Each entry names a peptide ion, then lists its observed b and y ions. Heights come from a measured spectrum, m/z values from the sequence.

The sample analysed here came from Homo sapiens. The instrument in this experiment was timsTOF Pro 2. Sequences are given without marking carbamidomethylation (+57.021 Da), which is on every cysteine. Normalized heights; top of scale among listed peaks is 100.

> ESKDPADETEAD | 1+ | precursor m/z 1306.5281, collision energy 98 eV
[460.20 100] [b4+]
[345.18 72] [b3+]
[847.33 68] [y8+]
[217.08 49] [b2+]
[973.41 45] [b9+]
[334.12 43] [y3+]
[628.29 40] [b6+]
[557.26 31] [b5+]
[1090.45 28] [y10+]
[872.36 28] [b8+]
[435.17 27] [y4+]
[1173.49 26] [b11+]
[962.36 24] [y9+]
[1102.45 24] [b10+]
[564.21 22] [y5+]
[679.24 20] [y6+]
[743.32 16] [b7+]

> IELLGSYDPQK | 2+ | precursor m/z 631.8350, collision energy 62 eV
[372.22 100] [y3+]
[794.37 71] [y7+]
[243.13 67] [b2+]
[907.45 44] [y8+]
[487.25 28] [y4+]
[275.17 23] [y2+]
[737.35 21] [y6+]
[1020.54 19] [y9+]
[526.32 15] [b5+]
[356.22 10] [b3+]
[650.31 8] [y5+]
[1149.58 8] [y10+]
[891.45 7] [b8+]

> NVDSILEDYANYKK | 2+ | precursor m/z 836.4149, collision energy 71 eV
[329.15 100] [b3+]
[275.21 73] [y2+]
[438.27 72] [y3+]
[552.31 70] [y4+]
[416.18 61] [b4+]
[214.12 54] [b2+]
[1030.48 54] [y8+]
[529.26 48] [b5+]
[1143.57 43] [y9+]
[901.44 36] [y7+]
[1256.65 32] [y10+]
[1458.71 31] [y12+]
[786.41 25] [y6+]
[1343.68 11] [y11+]

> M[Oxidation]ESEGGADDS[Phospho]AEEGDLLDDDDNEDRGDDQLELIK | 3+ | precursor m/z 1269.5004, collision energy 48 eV
[147.11 100] [y1+]
[1002.94 46] [y17++]
[502.32 28] [y4+]
[1202.04 24] [y21++]
[858.49 24] [y7+]
[364.12 23] [b3+]
[1266.56 22] [y22++]
[945.42 21] [y16++]
[277.09 20] [b2+]
[593.82 20] [y10++]
[830.39 20] [y14++]
[1331.09 20] [y23++]
[772.88 19] [y13++]
[887.91 19] [y15++]
[715.86 18] [y12++]
[678.24 17] [b7+]
[1116.02 17] [y19++]
[1059.48 16] [y18++]
[1301.67 16] [y11+]
[493.16 15] [b4+]
[1075.29 15] [b10+]
[260.20 15] [y2+]
[615.41 15] [y5+]
[1366.60 15] [y24++]
[550.18 15] [b5+]
[1657.67 15] [y30++]
[743.47 15] [y6+]
[793.27 14] [b8+]
[1565.13 14] [y27++]
[651.34 14] [y11++]
[1404.41 14] [b13+]
[1717.61 14] [b31++]
[908.29 13] [b9+]
[1186.64 13] [y10+]
[1774.81 13] [y15+]
[1629.16 13] [y29++]
[1765.71 13] [y32++]
[607.20 12] [b6+]
[1689.55 12] [b16+]
[1430.71 12] [y12+]
[373.28 12] [y3+]
[1544.76 12] [y13+]
[1173.53 11] [y20++]
[1507.62 11] [y26++]
[1889.84 10] [y16+]
[1275.37 9] [b12+]
[1450.10 9] [y25++]
[973.52 8] [y8+]
[1146.33 7] [b11+]
[1461.44 7] [b14+]
[1600.65 7] [y28++]
[1659.78 6] [y14+]
[1722.19 6] [y31++]
[1802.63 5] [b17+]
[1030.54 5] [y9+]
[1917.66 5] [b18+]
[1576.46 3] [b15+]

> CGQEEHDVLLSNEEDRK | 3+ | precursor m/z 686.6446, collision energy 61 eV
[877.40 100] [y7+]
[634.78 52] [b11++]
[478.18 45] [b8++]
[955.36 45] [b8+]
[1317.66 45] [y11+]
[428.65 44] [b7++]
[604.20 39] [b5+]
[792.39 35] [y13++]
[346.12 30] [b3+]
[1454.72 30] [y12+]
[990.49 29] [y8+]
[727.87 29] [y12++]
[676.33 28] [y5+]
[790.37 28] [y6+]
[1068.44 28] [b9+]
[949.45 26] [y16++]
[418.24 25] [y3+]
[741.26 25] [b6+]
[856.29 23] [b7+]
[303.21 23] [y2+]
[1202.64 21] [y10+]
[475.16 14] [b4+]
[1103.57 14] [y9+]
[547.28 12] [y4+]

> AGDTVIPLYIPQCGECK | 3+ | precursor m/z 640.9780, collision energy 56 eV
[307.14 100] [y2+]
[878.35 89] [y7+]
[653.24 39] [y5+]
[244.09 32] [b3+]
[439.68 31] [y7++]
[991.43 23] [y8+]
[327.12 20] [y5++]
[444.21 19] [b5+]
[345.14 18] [b4+]
[781.30 18] [y6+]
[557.29 17] [b6+]
[493.21 15] [y4+]
[436.19 13] [y3+]
[1267.58 12] [y10+]
[767.43 11] [b8+]
[930.49 11] [b9+]
[654.35 11] [b7+]
[682.82 11] [y11++]
[1154.50 10] [y9+]
[1364.63 8] [y11+]

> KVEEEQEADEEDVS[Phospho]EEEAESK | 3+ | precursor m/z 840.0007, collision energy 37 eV
[147.11 100] [y1+]
[234.14 47] [y2+]
[615.30 24] [b5+]
[434.22 22] [y4+]
[743.36 19] [b6+]
[692.31 19] [y6+]
[563.27 16] [y5+]
[1058.46 14] [b9+]
[872.40 14] [b7+]
[357.21 11] [b3+]
[486.26 11] [b4+]
[372.18 10] [b6++]
[436.70 9] [b7++]
[228.17 8] [b2+]
[363.19 7] [y3+]
[529.74 7] [b9++]
[988.35 7] [y8+]
[1187.51 6] [b10+]
[821.35 6] [y7+]
[943.44 6] [b8+]
[1431.58 5] [b12+]
[666.25 5] [y11++]
[888.32 4] [y15++]
[1202.45 4] [y10+]
[1331.49 4] [y11+]
[1087.42 4] [y9+]
[544.21 4] [y9++]
[1530.64 3] [b13+]
[308.15 3] [b5++]
[1316.55 3] [b11+]
[1186.44 2] [b20++]
[1460.53 2] [y12+]
[716.29 2] [b12++]
[1081.39 2] [y18++]